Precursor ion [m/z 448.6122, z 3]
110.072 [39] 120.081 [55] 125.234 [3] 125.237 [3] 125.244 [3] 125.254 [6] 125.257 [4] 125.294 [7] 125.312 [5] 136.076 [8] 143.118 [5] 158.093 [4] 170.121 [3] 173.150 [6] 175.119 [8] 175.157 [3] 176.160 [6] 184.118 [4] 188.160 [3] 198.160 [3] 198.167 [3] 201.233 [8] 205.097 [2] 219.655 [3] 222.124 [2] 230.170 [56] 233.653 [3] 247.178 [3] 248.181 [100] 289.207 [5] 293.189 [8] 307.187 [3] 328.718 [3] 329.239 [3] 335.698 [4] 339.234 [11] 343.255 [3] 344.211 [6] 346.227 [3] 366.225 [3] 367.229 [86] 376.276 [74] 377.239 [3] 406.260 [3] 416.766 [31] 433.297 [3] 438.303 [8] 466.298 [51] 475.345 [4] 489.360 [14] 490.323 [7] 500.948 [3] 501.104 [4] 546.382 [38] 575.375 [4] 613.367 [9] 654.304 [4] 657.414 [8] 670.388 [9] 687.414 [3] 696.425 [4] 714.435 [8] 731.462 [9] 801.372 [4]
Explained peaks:
- 376.276: y(1)
- 489.360: y(2)
- 546.382: y(3)
- 731.462: y(5)
- 367.229: b(1)
- 184.118: b(1)++
- 466.298: b(2)
- 233.653: b(2)++
- 613.367: b(3)
- 307.187: b(3)++
- 670.388: b(4)
- 335.698: b(4)++
- 657.414: y(4)-NH3
- 714.435: y(5)-NH3
- 339.234: a(1)
- 438.303: a(2)
- 205.097: internal FG
- 110.072: imm H
- 120.081: imm F
- 230.170: intact tag
Suggested sequence: (+229.16)-HVFGQGLK(+229.16), 0.99
Modifications: a TMT 6/10/11-plex tag on the N-terminus and a TMT 6/10/11-plex tag on K8
Calculated mass: 1342.8127 Da
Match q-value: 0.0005

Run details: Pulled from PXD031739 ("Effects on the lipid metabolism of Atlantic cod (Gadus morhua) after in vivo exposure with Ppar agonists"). Species: Gadus morhua. Sample details: material: liver. The peptides result from digestion with trypsin. Acquisition: HCD on Q Exactive.